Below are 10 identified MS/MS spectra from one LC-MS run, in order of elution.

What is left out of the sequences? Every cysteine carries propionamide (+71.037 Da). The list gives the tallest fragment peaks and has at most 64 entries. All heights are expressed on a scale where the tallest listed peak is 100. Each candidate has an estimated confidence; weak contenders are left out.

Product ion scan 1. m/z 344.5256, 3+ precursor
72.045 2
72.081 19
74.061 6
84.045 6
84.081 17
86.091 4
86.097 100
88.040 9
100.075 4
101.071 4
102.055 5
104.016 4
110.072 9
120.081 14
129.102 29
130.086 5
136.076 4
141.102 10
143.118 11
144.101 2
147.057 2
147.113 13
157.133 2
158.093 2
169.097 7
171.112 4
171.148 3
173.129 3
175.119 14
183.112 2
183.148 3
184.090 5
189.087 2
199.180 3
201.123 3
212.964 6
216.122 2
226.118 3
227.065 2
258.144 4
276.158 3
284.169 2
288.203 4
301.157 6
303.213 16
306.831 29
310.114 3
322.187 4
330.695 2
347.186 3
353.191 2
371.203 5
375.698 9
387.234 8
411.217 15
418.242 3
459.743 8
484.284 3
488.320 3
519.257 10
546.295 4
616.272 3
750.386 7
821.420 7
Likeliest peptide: IPAGFQDKR
Conf.: very strong, 99%
Alternative assignments: none in contention
Assignments: Imm-L/I (86.097), y8^3 (306.831), Imm-K-NH3 (84.081), y2 (303.213), y7^2 (411.217), y1 (175.119), Imm-F (120.081), internal PA-CO (141.102), internal FQDK (519.257), y6^2 (375.698), Imm-D (88.040), y8^2 (459.743), y7 (821.420), y6 (750.386), internal PA (169.097), Imm-Q-NH3 (84.045), Imm-Q (101.071), y4 (546.295), y3 (418.242), y5^2 (347.186), internal PAGFQD (616.272), a2 (183.148), internal PAG (226.118), y1-NH3 (158.093)

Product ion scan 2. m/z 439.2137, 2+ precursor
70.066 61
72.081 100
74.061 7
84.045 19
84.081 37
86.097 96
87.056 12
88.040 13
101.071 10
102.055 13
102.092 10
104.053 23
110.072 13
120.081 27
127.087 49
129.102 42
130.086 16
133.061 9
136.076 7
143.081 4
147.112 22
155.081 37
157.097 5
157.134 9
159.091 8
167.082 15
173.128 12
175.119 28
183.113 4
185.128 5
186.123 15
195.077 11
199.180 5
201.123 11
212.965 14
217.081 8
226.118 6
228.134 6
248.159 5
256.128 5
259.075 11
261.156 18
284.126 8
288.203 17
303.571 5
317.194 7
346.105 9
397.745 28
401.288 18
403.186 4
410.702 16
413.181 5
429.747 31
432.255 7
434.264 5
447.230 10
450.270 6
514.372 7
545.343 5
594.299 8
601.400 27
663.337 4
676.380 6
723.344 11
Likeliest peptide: GPEFWNK
Conf.: very strong, 99%
Alternative assignments: none in contention
Assignments: Imm-P (70.066), a2 (127.087), y1-H2O (129.102), b2 (155.081), Imm-K-NH3 (84.081), Imm-F (120.081), y1 (147.112), Imm-E-H2O (84.045), y2 (261.156), y6^2 (410.702), y1-NH3 (130.086), Imm-E (102.055), Imm-N (87.056), y5 (723.344), y3 (447.230), b3 (284.126), Imm-W (159.091), y4 (594.299), b4-H2O (413.181), a3 (256.128)

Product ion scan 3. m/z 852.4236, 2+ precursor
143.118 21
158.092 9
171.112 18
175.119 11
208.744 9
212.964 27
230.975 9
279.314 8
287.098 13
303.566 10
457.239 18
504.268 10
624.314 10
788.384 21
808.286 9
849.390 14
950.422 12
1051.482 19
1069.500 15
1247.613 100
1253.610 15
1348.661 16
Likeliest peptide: GIGQTPVTTTEDSEIR
Conf.: strong, 90%
Alternative assignments: none in contention
Assignments: y11 (1247.613), a2 (143.118), y9 (1051.482), b2 (171.112), b5 (457.239), y12 (1348.661), y7 (849.390), y1 (175.119), y11^2 (624.314), y4 (504.268), y1-NH3 (158.092)

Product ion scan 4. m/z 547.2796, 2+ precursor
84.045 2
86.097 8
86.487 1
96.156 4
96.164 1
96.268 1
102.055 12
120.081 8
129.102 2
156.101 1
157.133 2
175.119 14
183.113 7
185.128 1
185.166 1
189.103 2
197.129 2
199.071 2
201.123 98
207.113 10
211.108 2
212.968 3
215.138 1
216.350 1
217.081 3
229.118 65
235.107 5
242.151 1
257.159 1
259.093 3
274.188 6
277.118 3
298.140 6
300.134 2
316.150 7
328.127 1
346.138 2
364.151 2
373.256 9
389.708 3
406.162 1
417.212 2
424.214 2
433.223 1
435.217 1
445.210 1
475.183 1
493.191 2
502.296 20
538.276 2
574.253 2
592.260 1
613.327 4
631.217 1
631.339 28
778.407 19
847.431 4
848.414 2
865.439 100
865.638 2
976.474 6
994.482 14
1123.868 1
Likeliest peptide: VESFEEVVR
Conf.: very strong, 99%
Alternative assignments: none in contention
Assignments: y7 (865.439), a2 (201.123), b2 (229.118), y5 (631.339), y4 (502.296), y6 (778.407), y1 (175.119), y8 (994.482), Imm-E (102.055), internal SF-CO (207.113), y3 (373.256), Imm-F (120.081), b3 (316.150), b3-H2O (298.140), y2 (274.188), y8-H2O (976.474), internal SF (235.107), y5-H2O (613.327), y7-H2O (847.431), internal FE (277.118), y6^2 (389.708), internal ES (217.081), internal EE (259.093), internal ES-H2O (199.071), y7-NH3 (848.414), internal ESF (364.151), internal ESFE (493.191), Imm-E-H2O (84.045), internal ESF-H2O (346.138), p-H2O^2 (538.276), y7-H2O^2 (424.214), b2-H2O (211.108), b5-H2O (574.253), b5 (592.260), internal FEE (406.162), y7^2 (433.223), y2-NH3 (257.159), b4-H2O (445.210)

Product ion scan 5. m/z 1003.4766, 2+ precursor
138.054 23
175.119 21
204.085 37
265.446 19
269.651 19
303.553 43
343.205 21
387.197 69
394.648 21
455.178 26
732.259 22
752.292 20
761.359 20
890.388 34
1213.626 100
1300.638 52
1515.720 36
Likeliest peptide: SGGSTTSQSPLLETCVPDR
Conf.: strong, 90%
Alternative assignments: none in contention
Assignments: y10 (1213.626), y3 (387.197), y11 (1300.638), y13 (1515.720), b10 (890.388), y1 (175.119), y6 (761.359)

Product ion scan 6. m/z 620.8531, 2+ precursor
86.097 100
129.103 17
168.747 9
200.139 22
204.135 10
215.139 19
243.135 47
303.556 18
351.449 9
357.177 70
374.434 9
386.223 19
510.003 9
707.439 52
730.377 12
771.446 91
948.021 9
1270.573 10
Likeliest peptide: IENLPPM[Oxidation]IIGK
Conf.: strong, 90%
Alternative assignments: none in contention
Assignments: Imm-L/I (86.097), y7 (771.446), b3 (357.177), b2 (243.135), y7^2 (386.223), a2 (215.139), y1-H2O (129.103), y2 (204.135)

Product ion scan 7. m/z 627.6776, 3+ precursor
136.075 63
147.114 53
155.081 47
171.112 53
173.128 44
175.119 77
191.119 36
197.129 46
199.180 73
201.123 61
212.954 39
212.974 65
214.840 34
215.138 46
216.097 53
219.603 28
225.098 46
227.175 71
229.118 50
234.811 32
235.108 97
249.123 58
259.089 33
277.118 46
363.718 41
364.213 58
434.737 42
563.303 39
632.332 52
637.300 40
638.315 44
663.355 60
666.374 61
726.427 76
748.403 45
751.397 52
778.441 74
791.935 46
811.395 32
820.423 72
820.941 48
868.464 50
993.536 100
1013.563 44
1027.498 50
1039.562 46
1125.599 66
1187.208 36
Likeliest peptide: AGLGSGLSLSGIVHQELSR
Conf.: strong, 90%
Alternative assignments: none in contention
Assignments: y1 (175.119), y10 (1125.599), y12^2 (663.355), y5 (632.332), y6-H2O (751.397), y7 (868.464), y15^2 (791.935), y14^2 (748.403), b12 (1013.563), y7^2 (434.737), y10^2 (563.303)

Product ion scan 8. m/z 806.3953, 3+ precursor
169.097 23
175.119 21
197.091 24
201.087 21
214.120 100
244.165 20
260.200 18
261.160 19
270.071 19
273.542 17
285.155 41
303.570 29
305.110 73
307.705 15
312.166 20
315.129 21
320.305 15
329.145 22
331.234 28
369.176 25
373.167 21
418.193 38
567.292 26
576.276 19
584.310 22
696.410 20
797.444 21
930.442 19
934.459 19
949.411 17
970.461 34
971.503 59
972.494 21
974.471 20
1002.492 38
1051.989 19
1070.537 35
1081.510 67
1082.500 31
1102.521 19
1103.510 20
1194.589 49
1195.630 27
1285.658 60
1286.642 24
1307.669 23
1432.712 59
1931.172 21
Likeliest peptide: VNAEGSVDNVFSQVCTHLDALK
Conf.: strong, 90%
Alternative assignments: none in contention
Assignments: b2 (214.120), y11 (1285.658), y8 (971.503), y12 (1432.712), b3 (285.155), y18^2 (1002.492), y3 (331.234), b2-NH3 (197.091), internal VDN (329.145), internal NAE (315.129), y7 (797.444), y6 (696.410), y20^2 (1102.521), y2 (260.200)

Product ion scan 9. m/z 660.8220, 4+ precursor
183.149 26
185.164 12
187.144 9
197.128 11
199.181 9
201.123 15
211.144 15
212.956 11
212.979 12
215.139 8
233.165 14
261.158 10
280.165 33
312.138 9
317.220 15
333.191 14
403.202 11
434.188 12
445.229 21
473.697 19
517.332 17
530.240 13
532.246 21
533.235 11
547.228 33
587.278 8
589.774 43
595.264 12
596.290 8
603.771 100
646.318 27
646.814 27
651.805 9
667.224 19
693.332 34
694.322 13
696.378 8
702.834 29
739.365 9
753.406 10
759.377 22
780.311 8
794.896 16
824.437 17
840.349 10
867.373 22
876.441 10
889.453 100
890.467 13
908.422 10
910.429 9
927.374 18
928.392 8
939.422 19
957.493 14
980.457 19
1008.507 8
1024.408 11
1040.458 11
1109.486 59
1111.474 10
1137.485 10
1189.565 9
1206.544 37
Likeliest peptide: ASGFDFSQVLALSGAGQQHGSVYWK
Conf.: strong, 90%
Alternative assignments: none in contention
Assignments: y13^2 (702.834), y14^2 (759.377), b9 (939.422), y15^2 (794.896), y2 (333.191), y13-NH3^2 (694.322), b8 (840.349), y7 (876.441), y10 (1189.565), y6 (739.365), y19^2 (1008.507)
Another precursor seems to contribute: LAMQEFM[Oxidation]ILPVGAENFR (3+, m/z 661.33): y6 (693.332), b7 (867.373), y8 (889.453), b8 (980.457)

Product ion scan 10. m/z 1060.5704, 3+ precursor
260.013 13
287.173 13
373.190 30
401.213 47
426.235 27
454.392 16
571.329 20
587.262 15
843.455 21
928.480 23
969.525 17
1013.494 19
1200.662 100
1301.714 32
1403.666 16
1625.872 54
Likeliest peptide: MIQVVDEIDSIPTLPNLTPLFITIDPER
Conf.: strong, 90%
Alternative assignments: none in contention
Assignments: y10 (1200.662), y14 (1625.872), y3 (401.213), y11 (1301.714), b3 (373.190), internal TLPN (426.235), b8 (928.480), y7 (843.455), b5 (571.329)

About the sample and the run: The specimen is from Bos taurus. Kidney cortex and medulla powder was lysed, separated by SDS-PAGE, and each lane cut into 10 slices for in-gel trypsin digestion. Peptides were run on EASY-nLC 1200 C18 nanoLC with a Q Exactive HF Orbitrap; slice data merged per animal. The sample: strain: German Holstein; material: kidney cortex and medulla; medium: total mixed ration, 15% crude protein. The digest was prepared with trypsin. Spectra from Q Exactive HF.